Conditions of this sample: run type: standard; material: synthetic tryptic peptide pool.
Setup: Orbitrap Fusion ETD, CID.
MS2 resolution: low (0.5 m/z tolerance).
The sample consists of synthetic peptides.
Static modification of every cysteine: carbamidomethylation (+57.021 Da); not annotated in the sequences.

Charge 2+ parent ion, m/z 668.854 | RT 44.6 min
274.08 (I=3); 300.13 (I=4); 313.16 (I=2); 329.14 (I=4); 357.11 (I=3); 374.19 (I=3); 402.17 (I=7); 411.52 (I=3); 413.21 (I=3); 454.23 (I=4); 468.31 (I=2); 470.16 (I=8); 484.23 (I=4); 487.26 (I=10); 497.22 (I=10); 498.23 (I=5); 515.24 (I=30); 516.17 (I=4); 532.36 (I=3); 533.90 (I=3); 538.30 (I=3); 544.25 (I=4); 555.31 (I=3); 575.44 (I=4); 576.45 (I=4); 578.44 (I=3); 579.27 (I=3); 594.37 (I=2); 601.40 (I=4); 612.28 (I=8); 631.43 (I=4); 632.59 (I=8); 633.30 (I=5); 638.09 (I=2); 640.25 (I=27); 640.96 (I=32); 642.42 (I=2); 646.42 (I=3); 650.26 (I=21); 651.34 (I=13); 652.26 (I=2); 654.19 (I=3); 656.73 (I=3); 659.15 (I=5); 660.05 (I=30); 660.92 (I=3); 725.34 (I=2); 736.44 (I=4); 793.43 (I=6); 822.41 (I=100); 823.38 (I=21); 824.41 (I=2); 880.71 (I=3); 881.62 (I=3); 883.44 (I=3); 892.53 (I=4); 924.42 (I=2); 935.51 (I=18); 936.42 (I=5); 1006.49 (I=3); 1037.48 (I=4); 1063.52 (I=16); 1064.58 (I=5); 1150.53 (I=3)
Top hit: WSGALPLQALGSH
ID confidence: near certain
Not ruled out: -
Elemental formula: C61H93N17O17
Calculated monoisotopic mass: 1335.6935 Da
Matched intensity: 57%
Bonds covered: 8 of 12
Precursor neutral mass: 1335.693 Da
Termini: one end was not made by the enzyme
Residues whose order the peaks leave open: P6-Q8, G11-H13
Peak assignments:
300.13 → y(3)
413.21 → y(4)
484.23 → y(5)
822.41 → y(8)
935.51 → y(9)
1006.49 → y(10)
1063.52 → y(11)
1150.53 → y(12)
274.08 → b(2)
402.17 → b(4)
515.24 → b(5)
924.42 → b(9)
1037.48 → b(10)
313.16 → b(3)-H2O
497.22 → b(5)-H2O
374.19 → a(4)
487.26 → a(5)
612.28 → y(6) or b(6)
660.05 → precursor-H2O(2+)
516.17 → b(5) iso1
823.38 → y(8) iso1
936.42 → y(9) iso1
1064.58 → y(11) iso1